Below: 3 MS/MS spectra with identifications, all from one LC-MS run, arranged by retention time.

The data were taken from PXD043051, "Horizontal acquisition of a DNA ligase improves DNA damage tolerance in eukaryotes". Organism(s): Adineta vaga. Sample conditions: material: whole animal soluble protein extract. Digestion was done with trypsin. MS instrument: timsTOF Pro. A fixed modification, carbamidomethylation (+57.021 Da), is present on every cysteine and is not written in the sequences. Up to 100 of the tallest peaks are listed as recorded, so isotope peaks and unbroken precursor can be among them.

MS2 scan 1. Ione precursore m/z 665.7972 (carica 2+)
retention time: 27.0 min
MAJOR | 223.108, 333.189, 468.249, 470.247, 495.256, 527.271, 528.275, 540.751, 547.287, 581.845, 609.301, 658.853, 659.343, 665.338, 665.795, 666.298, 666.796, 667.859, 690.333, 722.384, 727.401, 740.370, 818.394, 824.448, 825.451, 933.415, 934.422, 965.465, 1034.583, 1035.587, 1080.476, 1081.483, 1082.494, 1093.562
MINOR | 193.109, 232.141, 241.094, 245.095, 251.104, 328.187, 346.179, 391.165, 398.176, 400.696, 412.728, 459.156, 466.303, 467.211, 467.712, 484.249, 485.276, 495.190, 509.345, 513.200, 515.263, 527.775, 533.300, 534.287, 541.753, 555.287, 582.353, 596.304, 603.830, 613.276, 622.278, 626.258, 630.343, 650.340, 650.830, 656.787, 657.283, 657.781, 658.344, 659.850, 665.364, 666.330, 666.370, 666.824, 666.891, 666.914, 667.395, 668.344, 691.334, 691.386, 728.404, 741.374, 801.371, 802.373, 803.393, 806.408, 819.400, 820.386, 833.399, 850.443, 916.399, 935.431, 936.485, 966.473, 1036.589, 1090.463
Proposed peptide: SYFDQYGHTGR (secure, 99%)
Bond coverage: 9 of 10
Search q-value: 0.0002
Fragment annotation: 232.141 (y(2)+) | 333.189 (y(3)+) | 470.247 (y(4)+) | 527.271 (y(5)+) | 690.333 (y(6)+) | 818.394 (y(7)+) | 933.415 (y(8)+) | 467.211 (y(8)++) | 1080.476 (y(9)+) | 540.751 (y(9)++) | 622.278 (y(10)++) | 251.104 (b(2)+) | 398.176 (b(3)+) | 513.200 (b(4)+) | 801.371 (y(7)-NH3+) | 400.696 (y(7)-H2O++) | 916.399 (y(8)-NH3+) | 613.276 (y(10)-H2O++) | 495.190 (b(4)-H2O+) | 223.108 (a(2)+) | 656.787 (precursor-H2O++) | 665.795 (precursor++) | 391.165 (internal FDQ) | 467.712 (y(8)++ M+1) | 528.275 (y(5)+ M+1) | 666.298 (precursor++ M+1) | 666.796 (precursor++ M+2) | 691.334 (y(6)+ M+1) | 819.400 (y(7)+ M+1) | 934.422 (y(8)+ M+1) | 935.431 (y(8)+ M+2) | 1081.483 (y(9)+ M+1) | 1082.494 (y(9)+ M+2)

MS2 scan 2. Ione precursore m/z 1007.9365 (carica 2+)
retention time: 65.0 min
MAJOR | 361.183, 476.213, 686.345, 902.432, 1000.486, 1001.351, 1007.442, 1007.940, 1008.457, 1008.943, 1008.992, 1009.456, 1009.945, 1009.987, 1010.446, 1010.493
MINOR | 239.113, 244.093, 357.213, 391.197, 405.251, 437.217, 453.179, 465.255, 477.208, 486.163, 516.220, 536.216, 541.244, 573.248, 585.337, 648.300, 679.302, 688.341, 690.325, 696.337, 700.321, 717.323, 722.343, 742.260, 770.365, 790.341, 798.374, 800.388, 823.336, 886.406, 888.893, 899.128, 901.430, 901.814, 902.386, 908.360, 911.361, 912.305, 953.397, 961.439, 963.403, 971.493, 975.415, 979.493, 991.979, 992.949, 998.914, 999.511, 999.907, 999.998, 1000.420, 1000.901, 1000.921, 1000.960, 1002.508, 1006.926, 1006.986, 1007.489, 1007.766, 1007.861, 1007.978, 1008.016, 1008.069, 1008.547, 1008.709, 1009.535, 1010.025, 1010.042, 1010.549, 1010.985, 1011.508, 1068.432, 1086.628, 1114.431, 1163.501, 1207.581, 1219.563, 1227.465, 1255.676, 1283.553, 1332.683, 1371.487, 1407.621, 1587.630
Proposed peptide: YGMTECGMALTNPLDGER (secure, 99%)
Bond coverage: 9 of 17
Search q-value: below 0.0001
Fragment annotation: 361.183 (y(3)+) | 476.213 (y(4)+) | 686.345 (y(6)+) | 800.388 (y(7)+) | 901.430 (y(8)+) | 717.323 (y(13)++) | 453.179 (b(4)+) | 742.260 (b(6)+) | 1001.351 (b(9)+) | 1114.431 (b(10)+) | 888.893 (y(16)-H2O++) | 912.305 (b(8)-H2O+) | 998.914 (precursor-H2O++) | 1007.940 (precursor++)

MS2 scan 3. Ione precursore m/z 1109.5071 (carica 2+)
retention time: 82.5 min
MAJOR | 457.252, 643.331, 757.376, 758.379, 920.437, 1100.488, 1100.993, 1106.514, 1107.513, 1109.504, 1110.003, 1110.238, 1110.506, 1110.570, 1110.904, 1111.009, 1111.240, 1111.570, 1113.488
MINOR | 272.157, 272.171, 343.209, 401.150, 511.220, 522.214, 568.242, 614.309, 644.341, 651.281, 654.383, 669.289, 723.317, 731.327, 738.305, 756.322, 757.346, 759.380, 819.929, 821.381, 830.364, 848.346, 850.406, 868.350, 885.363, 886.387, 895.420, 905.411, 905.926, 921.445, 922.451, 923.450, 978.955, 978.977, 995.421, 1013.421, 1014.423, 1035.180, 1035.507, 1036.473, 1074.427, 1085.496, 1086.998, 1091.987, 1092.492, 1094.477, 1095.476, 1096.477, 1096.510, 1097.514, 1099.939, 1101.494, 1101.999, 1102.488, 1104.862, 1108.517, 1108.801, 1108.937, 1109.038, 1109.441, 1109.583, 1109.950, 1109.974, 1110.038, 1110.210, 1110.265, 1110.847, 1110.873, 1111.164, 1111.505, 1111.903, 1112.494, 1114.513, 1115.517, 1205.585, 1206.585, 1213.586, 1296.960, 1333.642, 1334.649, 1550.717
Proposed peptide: FDFTGTSEQVWYNWNAPR (secure, 99%)
Bond coverage: 13 of 17
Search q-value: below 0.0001
Fragment annotation: 272.171 (y(2)+) | 343.209 (y(3)+) | 457.252 (y(4)+) | 643.331 (y(5)+) | 757.376 (y(6)+) | 920.437 (y(7)+) | 1106.514 (y(8)+) | 1205.585 (y(9)+) | 1333.642 (y(10)+) | 511.220 (b(4)+) | 568.242 (b(5)+) | 669.289 (b(6)+) | 756.322 (b(7)+) | 885.363 (b(8)+) | 1013.421 (b(9)+) | 1112.494 (b(10)+) | 651.281 (b(6)-H2O+) | 738.305 (b(7)-H2O+) | 995.421 (b(9)-H2O+) | 1094.477 (b(10)-H2O+) | 1100.488 (precursor-H2O++) | 1100.993 (precursor-NH3++) | 1109.504 (precursor++) | 758.379 (y(6)+ M+1) | 759.380 (y(6)+ M+2) | 921.445 (y(7)+ M+1) | 922.451 (y(7)+ M+2) | 923.450 (y(7)+ M+3) | 1014.423 (b(9)+ M+1) | 1101.494 (precursor-NH3++ M+1) | 1101.999 (precursor-NH3++ M+2) | 1107.513 (y(8)+ M+1) | 1108.517 (y(8)+ M+2) | 1113.488 (b(10)+ M+1) | 1206.585 (y(9)+ M+1) | 1334.649 (y(10)+ M+1)